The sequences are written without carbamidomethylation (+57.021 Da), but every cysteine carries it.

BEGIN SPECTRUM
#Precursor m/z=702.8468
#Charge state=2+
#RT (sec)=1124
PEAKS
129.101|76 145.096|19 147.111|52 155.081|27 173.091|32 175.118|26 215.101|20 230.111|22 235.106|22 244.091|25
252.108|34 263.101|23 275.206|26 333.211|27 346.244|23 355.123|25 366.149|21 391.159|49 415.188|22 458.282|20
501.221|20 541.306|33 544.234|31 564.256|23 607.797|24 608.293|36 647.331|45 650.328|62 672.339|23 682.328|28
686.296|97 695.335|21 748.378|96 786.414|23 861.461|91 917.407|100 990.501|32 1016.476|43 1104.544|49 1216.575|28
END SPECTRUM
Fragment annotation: 748.38: y7, 861.46: y8, 129.10: y1-H2O, 147.11: y1, 1104.54: y10, 647.33: y6, 608.29: y11-NH3²⁺, 990.50: y9, 173.09: b2, 544.23: b5, 155.08: b2-H2O, 275.21: y2, 244.09: internal-NE, 607.80: y11-H2O²⁺, 346.24: y3, 415.19: b4, 230.11: internal-TQ, 145.10: a2
Match: ATQNELTGEDAKK (confidence 99%)
Mods: none | Calculated monoisotopic mass: 1403.6892 Da | Backbone bonds with an ion: 9 of 12 | Protein match: Glutamate dehydrogenase (Fjoh_0708, A5FM33) | Location: 321-333 | Termini: one end was not made by the enzyme | Residues the ladder does not order: A1-T2, G8-D10

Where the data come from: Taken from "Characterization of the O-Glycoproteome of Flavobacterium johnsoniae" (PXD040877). The material is from Flavobacterium johnsoniae UW101. Sample details: strain: UW101; material: soluble fraction; extract: SDS-PAGE gel bands, trypsin digest. Proteins were subjected to digestion with trypsin. Instrument: Orbitrap Fusion Lumos.